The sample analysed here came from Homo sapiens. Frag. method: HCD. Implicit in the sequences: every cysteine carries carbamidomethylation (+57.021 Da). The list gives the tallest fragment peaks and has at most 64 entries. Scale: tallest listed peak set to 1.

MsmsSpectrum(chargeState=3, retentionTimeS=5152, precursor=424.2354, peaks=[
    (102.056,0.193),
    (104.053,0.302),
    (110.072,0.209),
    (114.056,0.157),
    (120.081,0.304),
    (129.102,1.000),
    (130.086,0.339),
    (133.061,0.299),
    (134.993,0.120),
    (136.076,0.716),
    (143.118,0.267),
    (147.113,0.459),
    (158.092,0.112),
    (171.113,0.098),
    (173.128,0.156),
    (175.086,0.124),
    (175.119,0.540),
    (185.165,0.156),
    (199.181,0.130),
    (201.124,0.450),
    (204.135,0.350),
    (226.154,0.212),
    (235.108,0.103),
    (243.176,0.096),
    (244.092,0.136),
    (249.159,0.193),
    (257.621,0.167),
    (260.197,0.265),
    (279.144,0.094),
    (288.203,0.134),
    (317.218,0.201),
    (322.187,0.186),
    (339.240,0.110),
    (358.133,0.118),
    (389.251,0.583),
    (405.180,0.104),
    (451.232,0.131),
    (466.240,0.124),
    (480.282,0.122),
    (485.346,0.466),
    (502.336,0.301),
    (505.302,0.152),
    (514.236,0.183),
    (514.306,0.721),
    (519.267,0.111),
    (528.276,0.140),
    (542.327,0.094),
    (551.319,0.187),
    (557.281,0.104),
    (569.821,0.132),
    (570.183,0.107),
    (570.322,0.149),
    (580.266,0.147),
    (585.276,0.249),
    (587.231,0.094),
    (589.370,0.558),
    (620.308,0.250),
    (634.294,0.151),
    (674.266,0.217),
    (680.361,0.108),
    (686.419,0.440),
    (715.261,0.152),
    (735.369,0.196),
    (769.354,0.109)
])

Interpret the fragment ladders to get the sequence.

Precursor m/z 424.2354 at 3+ works out to 1269.684 Da neutral mass.

Beginning at water plus a proton (19.018), read the y ions from the C-terminus:
y1 175.119: +156.101 = R
y2 288.203: +113.084 = L/I
y3 389.251: +101.048 = T
y4 502.336: +113.085 = L/I
y5 589.370: +87.034 = S
y6 686.419: +97.049 = P
Delta mass, final y ion to intact peptide (MH+): 584.27 = an unread stretch

Starting from a proton (1.007), the b series reads from the N-terminus:
b2 244.092: +243.085 = perhaps D + Q, or E + N, or G + W (order unknown)
b3 358.133: +114.041 = N
b4 514.236: +156.103 = R
b5 585.276: +71.040 = A
b7 769.354: +184.078 = perhaps P + S (order unknown)

Combined: [243.085 Da]NRAPSLTLR. These steps give only the mass of each gap. Mass does not tell L from I, so L stands for either.

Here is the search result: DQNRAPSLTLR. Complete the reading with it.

243.085 = DQ (calculated 243.086)
Its calculated mass is 1269.679 Da, and the precursor gives 1269.684.

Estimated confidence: 99%
Fragment ions:
y1-NH3	158.092
y1	175.119
b2	244.092
b4 2+	257.621
y2	288.203
b3	358.133
y3	389.251
y4	502.336
y9-H2O 2+	505.302
b4	514.236
y9 2+	514.306
a5	557.281
y10-NH3 2+	569.821
y10-NH3 2+ isotope	570.322
b5	585.276
y5	589.370
y6	686.419
b7	769.354